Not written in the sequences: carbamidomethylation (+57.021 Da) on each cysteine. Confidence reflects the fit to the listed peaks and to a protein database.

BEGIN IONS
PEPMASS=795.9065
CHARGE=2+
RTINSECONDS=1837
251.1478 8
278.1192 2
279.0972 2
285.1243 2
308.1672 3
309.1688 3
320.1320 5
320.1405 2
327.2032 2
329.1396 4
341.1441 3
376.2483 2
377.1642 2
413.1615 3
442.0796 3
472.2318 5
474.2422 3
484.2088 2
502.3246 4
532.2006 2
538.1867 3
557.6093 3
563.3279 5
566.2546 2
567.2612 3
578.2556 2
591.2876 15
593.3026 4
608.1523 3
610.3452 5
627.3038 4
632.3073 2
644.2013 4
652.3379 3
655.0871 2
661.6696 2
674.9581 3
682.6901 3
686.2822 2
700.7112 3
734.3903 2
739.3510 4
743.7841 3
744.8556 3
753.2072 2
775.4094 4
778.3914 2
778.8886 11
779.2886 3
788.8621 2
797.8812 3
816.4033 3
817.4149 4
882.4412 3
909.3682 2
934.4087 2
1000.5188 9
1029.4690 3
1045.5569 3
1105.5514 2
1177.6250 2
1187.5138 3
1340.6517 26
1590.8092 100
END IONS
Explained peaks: 563.3279 -> y4, 775.4094 -> y6 +PD, 1000.5188 -> y8 +PQ, 1340.6517 -> y12, 739.3510 -> y13++ +H, 251.1478 -> b2 +LH, 308.1672 -> b3 +G, 591.2876 -> b6 +PGE, 816.4033 -> b8 +PQ, 341.1441 -> internal QPD
Rank 1: LHGPGEPQPDFQLR (confidence 90%)
Monoisotopic mass: 1589.7950 Da
Mass error: +2.1 ppm
Share of listed intensity explained: 24%
Cleavages seen: 6 of 13
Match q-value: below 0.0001
Protein match: Aminobutyraldehyde dehydrogenase (CCNA_03278, A0A0H3CB81)
Precursor neutral mass: 1589.798 Da

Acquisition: The sample originates from Caulobacter vibrioides NA1000. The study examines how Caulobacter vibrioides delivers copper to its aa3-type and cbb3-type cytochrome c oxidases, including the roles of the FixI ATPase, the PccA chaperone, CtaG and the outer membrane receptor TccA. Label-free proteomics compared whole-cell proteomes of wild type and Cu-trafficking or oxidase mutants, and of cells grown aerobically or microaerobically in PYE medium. The proteins were cleaved with trypsin. Data acquired on timsTOF Pro.